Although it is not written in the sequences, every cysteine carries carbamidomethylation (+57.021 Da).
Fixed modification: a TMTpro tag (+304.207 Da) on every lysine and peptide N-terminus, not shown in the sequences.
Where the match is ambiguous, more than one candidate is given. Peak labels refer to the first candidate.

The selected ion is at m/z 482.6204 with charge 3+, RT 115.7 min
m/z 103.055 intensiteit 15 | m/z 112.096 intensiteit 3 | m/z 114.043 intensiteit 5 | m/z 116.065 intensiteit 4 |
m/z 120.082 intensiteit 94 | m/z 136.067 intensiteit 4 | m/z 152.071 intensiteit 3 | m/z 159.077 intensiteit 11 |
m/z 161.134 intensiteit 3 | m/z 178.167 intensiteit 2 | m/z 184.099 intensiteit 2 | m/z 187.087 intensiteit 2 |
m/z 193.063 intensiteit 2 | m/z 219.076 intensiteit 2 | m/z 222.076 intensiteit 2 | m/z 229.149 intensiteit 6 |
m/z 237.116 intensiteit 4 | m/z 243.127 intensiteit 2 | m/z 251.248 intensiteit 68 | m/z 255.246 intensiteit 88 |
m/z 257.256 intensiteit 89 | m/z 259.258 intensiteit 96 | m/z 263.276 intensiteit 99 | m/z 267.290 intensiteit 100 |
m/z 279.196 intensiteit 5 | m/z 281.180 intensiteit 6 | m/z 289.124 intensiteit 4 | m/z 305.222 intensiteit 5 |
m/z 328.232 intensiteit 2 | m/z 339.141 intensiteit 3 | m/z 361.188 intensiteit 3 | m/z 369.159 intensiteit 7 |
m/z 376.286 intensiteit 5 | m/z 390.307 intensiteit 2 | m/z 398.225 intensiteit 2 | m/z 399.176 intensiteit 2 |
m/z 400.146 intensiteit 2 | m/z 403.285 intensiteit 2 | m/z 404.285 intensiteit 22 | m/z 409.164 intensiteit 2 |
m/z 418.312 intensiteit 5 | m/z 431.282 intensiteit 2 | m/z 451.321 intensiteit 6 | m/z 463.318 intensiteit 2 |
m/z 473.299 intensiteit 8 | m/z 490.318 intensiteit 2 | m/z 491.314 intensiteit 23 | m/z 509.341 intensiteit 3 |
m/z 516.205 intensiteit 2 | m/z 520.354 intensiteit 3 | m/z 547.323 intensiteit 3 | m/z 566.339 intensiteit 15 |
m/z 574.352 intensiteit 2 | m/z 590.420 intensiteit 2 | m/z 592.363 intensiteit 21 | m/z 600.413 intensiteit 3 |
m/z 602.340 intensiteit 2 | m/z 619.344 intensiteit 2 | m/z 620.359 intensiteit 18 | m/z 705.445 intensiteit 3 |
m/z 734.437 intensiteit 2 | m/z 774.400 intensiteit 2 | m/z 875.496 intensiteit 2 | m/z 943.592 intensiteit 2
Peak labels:
451.321 → y1+ +K
566.339 → y2+ +D
404.285 → b1+ +V
491.314 → b2+ +S
620.359 → b3+ +E
473.299 → b2-H2O+
602.340 → b3-H2O+
376.286 → a1+
463.318 → a2+
592.363 → a3+
120.082 → Imm-F
Assignment: VSELFDK (prob. 0.90)
Modified residues: only the fixed ones
Molecular formula: C54[13C]14H110N10[15N]4O19
Calculated monoisotopic mass: 1444.8423 Da
Share of listed intensity explained: 24%
Bonds covered: 5 of 6
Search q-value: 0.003
Stretches of unproven order: L4-F5

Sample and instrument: This one is from Cricetulus griseus. Digest: trypsin. Measurements were performed with timsTOF Pro as the instrument.